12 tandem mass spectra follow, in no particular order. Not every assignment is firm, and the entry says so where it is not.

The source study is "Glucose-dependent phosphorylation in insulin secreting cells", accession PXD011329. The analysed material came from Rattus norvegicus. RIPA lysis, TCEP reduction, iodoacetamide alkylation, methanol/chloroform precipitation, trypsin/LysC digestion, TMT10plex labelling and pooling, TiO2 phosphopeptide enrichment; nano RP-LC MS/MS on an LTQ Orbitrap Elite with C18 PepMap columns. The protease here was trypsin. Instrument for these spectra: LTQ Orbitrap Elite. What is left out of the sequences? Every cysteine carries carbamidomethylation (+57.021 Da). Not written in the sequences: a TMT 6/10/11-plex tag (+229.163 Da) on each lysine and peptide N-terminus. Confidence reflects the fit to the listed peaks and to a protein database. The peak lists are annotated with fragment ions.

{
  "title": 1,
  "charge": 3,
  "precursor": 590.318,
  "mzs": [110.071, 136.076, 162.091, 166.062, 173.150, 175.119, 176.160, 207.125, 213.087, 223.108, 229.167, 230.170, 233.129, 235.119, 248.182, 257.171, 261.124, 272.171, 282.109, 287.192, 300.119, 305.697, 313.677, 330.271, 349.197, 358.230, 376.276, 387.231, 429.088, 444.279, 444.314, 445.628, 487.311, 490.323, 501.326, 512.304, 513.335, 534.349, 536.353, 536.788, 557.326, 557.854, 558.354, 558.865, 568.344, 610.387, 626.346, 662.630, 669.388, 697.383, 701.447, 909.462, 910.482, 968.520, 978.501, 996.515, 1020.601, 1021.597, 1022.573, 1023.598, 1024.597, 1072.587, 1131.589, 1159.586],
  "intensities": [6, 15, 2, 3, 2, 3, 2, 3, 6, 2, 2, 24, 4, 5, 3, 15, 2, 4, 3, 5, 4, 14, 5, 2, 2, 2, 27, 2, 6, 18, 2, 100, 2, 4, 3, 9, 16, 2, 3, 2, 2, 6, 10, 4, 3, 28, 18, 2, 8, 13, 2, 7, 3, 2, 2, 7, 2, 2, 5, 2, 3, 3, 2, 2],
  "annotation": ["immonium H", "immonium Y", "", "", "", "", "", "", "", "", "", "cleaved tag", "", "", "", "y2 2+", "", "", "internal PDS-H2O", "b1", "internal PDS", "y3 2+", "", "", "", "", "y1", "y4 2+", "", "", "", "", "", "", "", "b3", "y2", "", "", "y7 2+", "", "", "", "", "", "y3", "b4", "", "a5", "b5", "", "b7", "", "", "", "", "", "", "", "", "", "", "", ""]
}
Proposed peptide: GPQNAPDSYPHK (99%)
PTMs: only the fixed ones
Observed mass: 1767.932 Da
Order taken from the database: P2-Q3, P6-D7

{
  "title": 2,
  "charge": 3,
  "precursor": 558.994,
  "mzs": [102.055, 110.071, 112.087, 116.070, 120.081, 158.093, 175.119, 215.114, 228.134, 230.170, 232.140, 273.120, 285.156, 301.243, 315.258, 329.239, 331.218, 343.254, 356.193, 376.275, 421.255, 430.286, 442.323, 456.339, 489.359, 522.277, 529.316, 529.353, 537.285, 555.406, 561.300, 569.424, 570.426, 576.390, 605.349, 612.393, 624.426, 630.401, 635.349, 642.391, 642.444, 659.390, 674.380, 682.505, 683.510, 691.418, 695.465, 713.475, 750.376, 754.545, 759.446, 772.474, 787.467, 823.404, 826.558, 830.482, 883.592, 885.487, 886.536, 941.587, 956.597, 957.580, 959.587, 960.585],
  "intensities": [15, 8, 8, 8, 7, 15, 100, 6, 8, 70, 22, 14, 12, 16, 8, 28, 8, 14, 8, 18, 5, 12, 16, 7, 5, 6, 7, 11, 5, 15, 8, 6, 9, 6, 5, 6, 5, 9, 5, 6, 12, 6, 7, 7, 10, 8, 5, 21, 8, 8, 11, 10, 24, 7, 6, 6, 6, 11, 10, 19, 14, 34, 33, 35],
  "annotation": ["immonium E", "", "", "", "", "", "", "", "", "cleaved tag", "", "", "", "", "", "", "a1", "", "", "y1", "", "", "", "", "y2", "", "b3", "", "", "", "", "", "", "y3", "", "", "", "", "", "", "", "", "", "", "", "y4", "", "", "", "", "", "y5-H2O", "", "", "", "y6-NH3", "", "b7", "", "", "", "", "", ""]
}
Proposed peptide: ELGLEGGVDSLK (90%)
PTMs: only the fixed ones
Observed mass: 1673.960 Da
Order taken from the database: E1-G3, L4-G7

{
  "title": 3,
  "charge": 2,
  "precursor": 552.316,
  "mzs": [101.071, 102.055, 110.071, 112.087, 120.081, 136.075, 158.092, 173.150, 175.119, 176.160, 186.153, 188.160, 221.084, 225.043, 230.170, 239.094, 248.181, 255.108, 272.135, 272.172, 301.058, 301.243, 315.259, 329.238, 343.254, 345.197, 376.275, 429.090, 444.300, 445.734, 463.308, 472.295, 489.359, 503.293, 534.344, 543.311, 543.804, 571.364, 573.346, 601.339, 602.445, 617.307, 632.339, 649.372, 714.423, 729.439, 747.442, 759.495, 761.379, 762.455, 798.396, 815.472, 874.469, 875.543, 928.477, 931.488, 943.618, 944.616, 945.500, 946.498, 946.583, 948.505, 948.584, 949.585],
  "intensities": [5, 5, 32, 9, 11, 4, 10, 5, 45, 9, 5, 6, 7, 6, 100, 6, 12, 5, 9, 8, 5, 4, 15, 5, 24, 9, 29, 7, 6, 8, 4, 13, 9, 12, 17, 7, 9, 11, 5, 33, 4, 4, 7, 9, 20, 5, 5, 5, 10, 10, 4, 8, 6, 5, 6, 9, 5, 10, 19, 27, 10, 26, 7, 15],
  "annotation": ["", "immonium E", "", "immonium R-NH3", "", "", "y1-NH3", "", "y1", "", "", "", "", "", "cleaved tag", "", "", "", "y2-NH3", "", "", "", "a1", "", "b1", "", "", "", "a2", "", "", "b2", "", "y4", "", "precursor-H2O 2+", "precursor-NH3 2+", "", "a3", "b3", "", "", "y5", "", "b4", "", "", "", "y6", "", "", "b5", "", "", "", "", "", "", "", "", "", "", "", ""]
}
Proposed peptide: LEELTNR (95%)
PTMs: only the fixed ones
Observed mass: 1102.617 Da
Order taken from the database: none

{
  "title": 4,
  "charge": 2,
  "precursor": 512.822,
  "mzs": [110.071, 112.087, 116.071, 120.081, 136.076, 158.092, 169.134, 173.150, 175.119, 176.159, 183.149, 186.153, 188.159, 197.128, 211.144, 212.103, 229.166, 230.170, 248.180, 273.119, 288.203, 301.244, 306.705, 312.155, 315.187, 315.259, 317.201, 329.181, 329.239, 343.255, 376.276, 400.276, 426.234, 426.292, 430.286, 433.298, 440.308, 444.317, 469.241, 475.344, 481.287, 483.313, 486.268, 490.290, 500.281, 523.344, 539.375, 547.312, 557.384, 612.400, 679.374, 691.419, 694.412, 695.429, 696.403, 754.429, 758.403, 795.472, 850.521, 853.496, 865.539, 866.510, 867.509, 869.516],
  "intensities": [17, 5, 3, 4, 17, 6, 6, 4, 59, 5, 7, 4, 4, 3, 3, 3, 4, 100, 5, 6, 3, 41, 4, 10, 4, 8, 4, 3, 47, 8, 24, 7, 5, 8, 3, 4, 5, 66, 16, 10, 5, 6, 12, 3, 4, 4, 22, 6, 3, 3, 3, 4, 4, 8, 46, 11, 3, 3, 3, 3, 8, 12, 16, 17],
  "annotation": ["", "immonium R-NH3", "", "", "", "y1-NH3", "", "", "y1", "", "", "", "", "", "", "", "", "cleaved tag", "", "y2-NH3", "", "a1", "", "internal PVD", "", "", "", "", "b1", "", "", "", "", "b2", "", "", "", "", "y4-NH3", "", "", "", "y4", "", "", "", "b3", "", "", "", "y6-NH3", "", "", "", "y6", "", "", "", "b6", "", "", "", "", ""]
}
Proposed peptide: VPIPVDR (80%); alternatively something unlisted (20%)
Observed mass: 1023.629 Da

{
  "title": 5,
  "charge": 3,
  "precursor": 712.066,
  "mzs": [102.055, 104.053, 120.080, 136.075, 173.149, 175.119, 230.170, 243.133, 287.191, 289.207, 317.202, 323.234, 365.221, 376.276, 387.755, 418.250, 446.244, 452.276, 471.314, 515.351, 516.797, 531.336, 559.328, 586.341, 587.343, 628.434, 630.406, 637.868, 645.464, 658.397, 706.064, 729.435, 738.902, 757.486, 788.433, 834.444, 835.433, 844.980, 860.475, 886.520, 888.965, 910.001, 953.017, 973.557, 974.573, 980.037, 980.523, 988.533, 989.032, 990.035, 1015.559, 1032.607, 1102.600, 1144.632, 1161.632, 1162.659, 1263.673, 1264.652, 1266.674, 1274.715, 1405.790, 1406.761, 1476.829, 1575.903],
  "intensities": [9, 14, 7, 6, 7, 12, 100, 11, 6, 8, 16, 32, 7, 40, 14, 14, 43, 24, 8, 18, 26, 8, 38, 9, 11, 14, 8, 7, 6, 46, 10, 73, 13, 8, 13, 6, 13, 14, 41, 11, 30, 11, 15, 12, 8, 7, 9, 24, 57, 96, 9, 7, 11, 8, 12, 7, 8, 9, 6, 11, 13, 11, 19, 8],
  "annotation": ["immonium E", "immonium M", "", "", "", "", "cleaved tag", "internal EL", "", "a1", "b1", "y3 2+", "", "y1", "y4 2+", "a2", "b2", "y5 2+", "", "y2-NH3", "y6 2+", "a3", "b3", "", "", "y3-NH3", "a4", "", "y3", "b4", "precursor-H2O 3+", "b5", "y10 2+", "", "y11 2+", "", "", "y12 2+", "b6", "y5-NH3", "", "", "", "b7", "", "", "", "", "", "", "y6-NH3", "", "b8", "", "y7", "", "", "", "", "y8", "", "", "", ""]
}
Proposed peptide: SELVAMLEEEELRK (99%)
PTMs: only the fixed ones
Observed mass: 2133.176 Da
Order taken from the database: L12-R13

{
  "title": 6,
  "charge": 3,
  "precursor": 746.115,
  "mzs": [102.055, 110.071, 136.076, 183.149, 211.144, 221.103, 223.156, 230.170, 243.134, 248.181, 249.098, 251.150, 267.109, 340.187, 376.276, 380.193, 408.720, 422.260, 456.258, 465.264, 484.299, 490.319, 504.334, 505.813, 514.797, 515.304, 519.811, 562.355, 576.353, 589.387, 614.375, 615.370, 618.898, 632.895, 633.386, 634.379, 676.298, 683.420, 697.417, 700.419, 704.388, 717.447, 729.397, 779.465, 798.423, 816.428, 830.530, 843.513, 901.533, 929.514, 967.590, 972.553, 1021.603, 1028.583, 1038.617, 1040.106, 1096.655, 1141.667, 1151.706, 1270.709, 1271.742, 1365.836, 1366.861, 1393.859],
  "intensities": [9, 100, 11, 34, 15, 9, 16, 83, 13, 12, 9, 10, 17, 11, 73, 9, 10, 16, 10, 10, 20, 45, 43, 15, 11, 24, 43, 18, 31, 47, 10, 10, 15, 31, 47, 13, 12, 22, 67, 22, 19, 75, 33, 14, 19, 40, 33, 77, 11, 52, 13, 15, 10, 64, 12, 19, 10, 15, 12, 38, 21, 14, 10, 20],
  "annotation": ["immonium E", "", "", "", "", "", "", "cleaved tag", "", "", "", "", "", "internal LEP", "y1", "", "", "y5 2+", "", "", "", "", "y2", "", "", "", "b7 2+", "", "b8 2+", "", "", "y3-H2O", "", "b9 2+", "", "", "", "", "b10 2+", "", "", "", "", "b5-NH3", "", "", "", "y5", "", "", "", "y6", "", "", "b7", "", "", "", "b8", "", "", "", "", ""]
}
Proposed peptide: EIRPALELLEPIEQK (99%)
PTMs: only the fixed ones
Observed mass: 2235.323 Da
Order taken from the database: E1-E7, P11-E13

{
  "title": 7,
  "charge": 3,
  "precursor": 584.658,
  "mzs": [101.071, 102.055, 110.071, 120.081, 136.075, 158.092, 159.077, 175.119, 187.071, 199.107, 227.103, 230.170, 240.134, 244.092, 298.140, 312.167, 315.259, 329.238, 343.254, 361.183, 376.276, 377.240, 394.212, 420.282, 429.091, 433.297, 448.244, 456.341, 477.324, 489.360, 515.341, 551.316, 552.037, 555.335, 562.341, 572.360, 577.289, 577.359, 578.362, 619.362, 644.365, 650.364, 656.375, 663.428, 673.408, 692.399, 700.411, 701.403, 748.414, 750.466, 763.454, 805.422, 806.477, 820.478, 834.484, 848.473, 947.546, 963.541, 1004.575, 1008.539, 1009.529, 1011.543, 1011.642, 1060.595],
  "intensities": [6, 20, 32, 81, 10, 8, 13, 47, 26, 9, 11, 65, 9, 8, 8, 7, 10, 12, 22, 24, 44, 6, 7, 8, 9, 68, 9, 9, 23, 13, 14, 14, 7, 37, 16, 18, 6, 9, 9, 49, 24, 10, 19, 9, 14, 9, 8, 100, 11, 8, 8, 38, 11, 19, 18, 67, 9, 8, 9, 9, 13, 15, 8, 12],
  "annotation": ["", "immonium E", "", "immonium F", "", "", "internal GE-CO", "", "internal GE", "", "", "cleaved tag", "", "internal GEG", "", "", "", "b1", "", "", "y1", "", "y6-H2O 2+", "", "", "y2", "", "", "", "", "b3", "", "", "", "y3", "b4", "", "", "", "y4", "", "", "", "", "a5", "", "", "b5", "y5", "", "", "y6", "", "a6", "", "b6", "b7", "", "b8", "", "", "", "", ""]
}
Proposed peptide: VSVGEFVGEGEGK (99%)
PTMs: only the fixed ones
Observed mass: 1750.952 Da
Order taken from the database: S2-V3

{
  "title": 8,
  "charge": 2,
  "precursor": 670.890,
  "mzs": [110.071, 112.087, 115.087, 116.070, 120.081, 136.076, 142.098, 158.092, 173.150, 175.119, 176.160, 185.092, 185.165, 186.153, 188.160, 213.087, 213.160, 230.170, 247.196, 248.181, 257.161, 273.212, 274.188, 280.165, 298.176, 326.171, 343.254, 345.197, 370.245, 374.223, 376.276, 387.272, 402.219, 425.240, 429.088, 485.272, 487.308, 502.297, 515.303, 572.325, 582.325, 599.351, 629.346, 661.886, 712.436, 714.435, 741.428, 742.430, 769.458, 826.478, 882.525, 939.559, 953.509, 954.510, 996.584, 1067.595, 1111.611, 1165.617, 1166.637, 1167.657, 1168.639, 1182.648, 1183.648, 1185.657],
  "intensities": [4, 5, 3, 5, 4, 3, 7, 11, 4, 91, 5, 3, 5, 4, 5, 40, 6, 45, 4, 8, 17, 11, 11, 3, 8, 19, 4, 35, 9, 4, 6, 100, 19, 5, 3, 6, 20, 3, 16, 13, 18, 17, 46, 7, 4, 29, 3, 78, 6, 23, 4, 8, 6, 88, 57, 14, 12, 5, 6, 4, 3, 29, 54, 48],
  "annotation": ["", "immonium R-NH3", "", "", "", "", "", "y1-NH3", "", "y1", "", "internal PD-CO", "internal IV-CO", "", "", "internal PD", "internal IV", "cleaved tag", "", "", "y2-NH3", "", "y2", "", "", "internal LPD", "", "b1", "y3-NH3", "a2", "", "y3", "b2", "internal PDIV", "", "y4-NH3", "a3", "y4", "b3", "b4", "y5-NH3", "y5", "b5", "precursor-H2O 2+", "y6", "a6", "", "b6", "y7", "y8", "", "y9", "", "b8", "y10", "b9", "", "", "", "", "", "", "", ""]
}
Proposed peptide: DGLGGLPDIVR (99%)
PTMs: only the fixed ones
Observed mass: 1339.765 Da
Order taken from the database: none

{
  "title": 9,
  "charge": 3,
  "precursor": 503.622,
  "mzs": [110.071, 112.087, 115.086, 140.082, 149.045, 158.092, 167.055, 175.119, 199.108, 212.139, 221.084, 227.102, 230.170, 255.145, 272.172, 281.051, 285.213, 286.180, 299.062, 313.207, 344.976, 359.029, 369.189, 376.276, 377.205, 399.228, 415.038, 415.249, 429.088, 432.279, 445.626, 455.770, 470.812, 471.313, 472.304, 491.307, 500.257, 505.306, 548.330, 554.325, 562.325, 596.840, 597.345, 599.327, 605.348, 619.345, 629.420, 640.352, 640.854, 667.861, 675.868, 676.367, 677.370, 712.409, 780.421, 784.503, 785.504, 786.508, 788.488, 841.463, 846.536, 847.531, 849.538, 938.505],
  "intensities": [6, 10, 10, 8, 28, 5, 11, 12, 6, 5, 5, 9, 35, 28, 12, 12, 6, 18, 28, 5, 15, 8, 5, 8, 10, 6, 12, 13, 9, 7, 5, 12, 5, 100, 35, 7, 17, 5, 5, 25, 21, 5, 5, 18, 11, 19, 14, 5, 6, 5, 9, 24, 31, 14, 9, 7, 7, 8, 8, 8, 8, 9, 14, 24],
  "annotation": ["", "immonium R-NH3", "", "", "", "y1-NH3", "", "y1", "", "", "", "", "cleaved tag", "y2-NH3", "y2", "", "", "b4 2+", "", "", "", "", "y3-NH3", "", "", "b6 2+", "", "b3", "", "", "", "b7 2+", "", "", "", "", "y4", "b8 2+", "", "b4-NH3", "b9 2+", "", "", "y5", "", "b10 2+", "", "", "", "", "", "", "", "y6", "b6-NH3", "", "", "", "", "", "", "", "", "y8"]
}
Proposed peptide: GGARPELVNNPR (99%)
PTMs: only the fixed ones
Observed mass: 1507.844 Da
Order taken from the database: G1-A3, P5-E6

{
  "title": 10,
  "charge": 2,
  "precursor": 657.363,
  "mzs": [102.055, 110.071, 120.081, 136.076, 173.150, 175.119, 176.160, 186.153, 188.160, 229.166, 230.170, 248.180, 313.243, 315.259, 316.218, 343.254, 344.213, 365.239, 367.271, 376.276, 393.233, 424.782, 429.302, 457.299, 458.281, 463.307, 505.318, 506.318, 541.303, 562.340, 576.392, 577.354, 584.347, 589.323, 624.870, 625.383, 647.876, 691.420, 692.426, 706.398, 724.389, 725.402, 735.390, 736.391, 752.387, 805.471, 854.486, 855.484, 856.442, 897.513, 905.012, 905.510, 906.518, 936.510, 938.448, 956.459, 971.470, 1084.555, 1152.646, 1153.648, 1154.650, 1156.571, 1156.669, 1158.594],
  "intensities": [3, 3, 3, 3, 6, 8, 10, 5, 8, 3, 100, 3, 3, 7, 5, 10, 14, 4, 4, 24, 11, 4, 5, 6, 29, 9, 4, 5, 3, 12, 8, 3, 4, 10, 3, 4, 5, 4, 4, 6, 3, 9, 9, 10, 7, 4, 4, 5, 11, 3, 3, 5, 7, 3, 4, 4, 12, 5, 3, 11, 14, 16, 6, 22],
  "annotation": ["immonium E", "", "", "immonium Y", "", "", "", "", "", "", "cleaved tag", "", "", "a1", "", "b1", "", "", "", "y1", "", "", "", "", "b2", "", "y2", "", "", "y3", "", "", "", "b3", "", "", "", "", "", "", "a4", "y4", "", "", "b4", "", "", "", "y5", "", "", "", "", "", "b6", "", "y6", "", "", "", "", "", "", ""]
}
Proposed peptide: LDMYGEK (99%)
PTMs: only the fixed ones
Observed mass: 1312.711 Da
Order taken from the database: none

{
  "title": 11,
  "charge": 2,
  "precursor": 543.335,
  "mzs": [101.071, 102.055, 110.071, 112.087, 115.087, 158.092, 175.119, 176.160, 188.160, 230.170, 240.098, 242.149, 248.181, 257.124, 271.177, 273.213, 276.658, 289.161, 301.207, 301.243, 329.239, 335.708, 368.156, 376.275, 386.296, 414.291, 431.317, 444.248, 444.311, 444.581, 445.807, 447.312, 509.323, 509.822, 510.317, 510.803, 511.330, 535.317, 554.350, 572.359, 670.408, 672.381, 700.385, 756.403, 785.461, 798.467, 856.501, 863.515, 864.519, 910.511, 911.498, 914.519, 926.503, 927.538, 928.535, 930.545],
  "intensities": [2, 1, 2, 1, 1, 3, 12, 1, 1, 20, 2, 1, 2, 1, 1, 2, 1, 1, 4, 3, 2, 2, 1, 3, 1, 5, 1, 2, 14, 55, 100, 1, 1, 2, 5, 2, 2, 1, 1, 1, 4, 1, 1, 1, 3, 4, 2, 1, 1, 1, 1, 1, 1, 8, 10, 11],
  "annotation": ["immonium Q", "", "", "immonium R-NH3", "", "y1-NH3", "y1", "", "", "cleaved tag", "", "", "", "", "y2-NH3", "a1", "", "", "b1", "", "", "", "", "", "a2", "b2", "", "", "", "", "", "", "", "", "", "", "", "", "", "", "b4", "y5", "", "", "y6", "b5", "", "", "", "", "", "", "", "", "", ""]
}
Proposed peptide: ALQQQLR (90%)
PTMs: only the fixed ones
Observed mass: 1084.655 Da
Order taken from the database: none

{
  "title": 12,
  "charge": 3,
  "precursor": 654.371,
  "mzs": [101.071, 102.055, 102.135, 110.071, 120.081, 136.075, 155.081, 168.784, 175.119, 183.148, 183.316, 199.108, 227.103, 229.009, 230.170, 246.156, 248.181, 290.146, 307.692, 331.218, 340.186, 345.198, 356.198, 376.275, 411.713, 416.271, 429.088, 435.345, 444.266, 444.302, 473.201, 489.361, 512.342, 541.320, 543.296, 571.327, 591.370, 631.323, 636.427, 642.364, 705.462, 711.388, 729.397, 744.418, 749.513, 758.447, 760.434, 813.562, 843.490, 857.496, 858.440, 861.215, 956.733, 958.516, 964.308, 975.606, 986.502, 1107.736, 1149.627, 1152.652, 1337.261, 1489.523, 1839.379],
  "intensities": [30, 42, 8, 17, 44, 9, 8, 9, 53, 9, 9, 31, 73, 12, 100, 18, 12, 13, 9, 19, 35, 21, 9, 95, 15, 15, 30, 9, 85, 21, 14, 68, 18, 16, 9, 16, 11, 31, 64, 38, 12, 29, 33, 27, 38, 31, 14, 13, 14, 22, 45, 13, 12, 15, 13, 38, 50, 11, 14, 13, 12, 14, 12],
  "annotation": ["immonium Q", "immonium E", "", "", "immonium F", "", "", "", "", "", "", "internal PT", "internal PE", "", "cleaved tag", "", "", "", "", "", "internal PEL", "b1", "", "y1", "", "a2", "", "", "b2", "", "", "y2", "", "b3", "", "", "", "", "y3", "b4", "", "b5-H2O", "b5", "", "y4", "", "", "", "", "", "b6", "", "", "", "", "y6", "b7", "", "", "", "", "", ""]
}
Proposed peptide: DVPTSEQPELFLK (99%)
PTMs: only the fixed ones
Observed mass: 1960.091 Da
Order taken from the database: P8-E9